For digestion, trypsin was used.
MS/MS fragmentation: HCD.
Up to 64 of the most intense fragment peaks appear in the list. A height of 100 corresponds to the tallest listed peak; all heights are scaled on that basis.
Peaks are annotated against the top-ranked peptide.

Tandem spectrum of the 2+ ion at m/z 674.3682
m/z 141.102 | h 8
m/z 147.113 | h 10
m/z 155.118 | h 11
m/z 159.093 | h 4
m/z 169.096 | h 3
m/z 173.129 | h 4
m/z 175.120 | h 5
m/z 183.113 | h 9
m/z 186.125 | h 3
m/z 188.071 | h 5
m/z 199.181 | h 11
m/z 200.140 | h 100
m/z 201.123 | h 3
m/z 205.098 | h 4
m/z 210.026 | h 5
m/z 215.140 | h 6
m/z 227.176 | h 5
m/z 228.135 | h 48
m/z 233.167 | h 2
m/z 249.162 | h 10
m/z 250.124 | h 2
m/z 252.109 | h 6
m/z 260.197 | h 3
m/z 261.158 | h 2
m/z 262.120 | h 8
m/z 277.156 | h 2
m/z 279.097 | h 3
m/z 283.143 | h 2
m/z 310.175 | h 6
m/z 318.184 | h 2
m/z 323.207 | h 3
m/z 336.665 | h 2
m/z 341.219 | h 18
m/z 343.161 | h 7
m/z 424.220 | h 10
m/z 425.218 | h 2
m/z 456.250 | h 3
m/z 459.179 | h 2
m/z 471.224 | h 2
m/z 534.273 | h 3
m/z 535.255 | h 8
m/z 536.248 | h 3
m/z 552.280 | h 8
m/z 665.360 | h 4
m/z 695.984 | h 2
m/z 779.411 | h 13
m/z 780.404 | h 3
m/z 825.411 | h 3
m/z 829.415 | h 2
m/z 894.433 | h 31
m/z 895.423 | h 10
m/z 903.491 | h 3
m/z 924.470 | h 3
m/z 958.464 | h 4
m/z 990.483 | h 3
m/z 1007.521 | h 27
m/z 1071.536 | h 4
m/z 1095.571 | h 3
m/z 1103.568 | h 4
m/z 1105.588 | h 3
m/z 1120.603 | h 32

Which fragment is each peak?
y1 +K = 147.113, y2 +Y = 310.175, y3 +N = 424.220, y4 +Q = 552.280, y5 +L = 665.360, y6 +N = 779.411, y7 +D = 894.433, y8 +I = 1007.521, y9 +L = 1120.603, b2 +NI = 228.135, b3 +L = 341.219, y4-17 = 535.255, y8-17 = 990.483, y9-17 = 1103.568, b3-18 = 323.207, a2 = 200.140, internal-IL-28 = 199.181, internal-IL = 227.176, internal-IDN = 343.161, internal-LIDN = 456.250, internal-DNLQ = 471.224

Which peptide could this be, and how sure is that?
NILIDNLQNYK - 99%

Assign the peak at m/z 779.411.
Ion y6 is the peak at m/z 779.411: the last 6 residues (NLQNYK), charge 1+.

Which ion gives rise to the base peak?
Ion: a2. m/z: 200.140. Corresponds to the first 2 residues (NI), charge 1+, minus CO.

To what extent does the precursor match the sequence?
The m/z calculates to 674.3670, so the error is +1.8 ppm.

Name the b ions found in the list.
b2 and b3.